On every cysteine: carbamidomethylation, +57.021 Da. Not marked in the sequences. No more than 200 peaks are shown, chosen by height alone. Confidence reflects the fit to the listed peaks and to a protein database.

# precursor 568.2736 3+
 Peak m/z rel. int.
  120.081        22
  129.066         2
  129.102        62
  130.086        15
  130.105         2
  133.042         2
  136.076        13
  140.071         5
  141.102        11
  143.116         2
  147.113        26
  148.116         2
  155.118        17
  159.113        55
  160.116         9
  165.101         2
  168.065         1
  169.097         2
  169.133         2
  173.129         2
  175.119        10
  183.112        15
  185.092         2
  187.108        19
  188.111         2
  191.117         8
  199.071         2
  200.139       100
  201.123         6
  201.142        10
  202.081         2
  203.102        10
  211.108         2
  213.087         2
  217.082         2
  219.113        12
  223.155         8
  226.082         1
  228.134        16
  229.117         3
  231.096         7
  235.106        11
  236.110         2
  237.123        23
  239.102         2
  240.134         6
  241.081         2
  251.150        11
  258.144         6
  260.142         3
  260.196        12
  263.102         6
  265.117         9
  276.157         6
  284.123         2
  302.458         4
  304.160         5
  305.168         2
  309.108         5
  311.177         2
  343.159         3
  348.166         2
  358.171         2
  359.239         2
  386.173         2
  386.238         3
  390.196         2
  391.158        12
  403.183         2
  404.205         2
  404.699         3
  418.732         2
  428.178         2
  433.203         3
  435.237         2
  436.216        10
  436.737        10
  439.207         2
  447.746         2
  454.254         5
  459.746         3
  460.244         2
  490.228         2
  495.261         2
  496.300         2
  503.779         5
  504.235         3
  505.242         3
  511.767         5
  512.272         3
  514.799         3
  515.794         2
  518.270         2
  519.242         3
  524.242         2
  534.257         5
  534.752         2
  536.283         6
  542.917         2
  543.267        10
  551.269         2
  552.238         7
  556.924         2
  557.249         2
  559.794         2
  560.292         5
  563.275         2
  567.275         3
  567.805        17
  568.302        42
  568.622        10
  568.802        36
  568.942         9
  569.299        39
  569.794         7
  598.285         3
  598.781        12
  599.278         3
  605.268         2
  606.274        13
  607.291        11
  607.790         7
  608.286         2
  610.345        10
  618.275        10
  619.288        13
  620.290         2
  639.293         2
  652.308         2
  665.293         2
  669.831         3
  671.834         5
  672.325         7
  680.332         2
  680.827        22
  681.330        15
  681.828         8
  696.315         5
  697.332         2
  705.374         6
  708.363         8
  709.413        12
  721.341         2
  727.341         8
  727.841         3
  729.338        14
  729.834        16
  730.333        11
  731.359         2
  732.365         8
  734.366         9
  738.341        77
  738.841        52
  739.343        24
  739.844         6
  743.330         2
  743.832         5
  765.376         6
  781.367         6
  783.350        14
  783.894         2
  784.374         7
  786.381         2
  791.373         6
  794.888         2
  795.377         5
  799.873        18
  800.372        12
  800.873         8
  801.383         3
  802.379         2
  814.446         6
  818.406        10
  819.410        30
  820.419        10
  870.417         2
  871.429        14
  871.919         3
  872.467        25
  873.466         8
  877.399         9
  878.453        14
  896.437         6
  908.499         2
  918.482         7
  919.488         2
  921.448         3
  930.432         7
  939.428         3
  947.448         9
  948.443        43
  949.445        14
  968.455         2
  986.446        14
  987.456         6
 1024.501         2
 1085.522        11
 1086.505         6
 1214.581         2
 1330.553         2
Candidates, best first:
  NIDFQVDHKSENEK, probability 99%
Elemental formula: C72H111N21O27; Calculated mass: 1701.7958 Da; Mass error: +1.8 ppm; Share of listed intensity explained: 39%; Cleavages seen: 13 of 13; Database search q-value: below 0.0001; From protein: Apolipophorins (100120378, A0A7M7G5E8); Protein positions: 1845-1858; Precursor neutral mass: 1701.799 Da
What each peak is:
| m/z | ion |
|---|---|
| 147.11 | y1 +K |
| 276.16 | y2 +E |
| 390.20 | y3 +N |
| 519.24 | y4 +E |
| 606.27 | y5 +S |
| 734.37 | y6 +K |
| 871.43 | y7 +H |
| 436.22 | y7++ |
| 986.45 | y8 +D |
| 1085.52 | y9 +V |
| 543.27 | y9++ |
| 607.29 | y10++ +Q |
| 680.83 | y11++ +F |
| 738.34 | y12++ +D |
| 794.89 | y13++ +I |
| 228.13 | b2 +NI |
| 343.16 | b3 +D |
| 490.23 | b4 +F |
| 129.10 | y1-H2O |
| 130.09 | y1-NH3 |
| 258.14 | y2-H2O |
| 968.46 | y8-H2O |
| 534.26 | y9-H2O++ |
| 534.75 | y9-NH3++ |
| 598.29 | y10-H2O++ |
| 598.78 | y10-NH3++ |
| 672.33 | y11-NH3++ |
| 729.34 | y12-H2O++ |
| 729.83 | y12-NH3++ |
| 786.38 | y13-NH3++ |
| 211.11 | b2-NH3 |
| 200.14 | a2 |
| 391.16 | internal DFQ |
| 120.08 | F immonium |
| 130.11 | y1-H2O isotope |
| 148.12 | y1 isotope |
| 201.14 | a2 isotope |
| 599.28 | y10-NH3++ isotope |
| 607.79 | y10++ isotope |
| 608.29 | y10++ 2nd isotope |
| 681.33 | y11++ isotope |
| 681.83 | y11++ 2nd isotope |
| 730.33 | y12-NH3++ isotope |
| 738.84 | y12++ isotope |
| 739.34 | y12++ 2nd isotope |
| 739.84 | y12++ 3rd isotope |
| 987.46 | y8 isotope |

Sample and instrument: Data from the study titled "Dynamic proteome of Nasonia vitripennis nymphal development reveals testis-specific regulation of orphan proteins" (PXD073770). Organism of origin: Nasonia vitripennis. Proteolysis was carried out with trypsin. The data come from Q Exactive HF.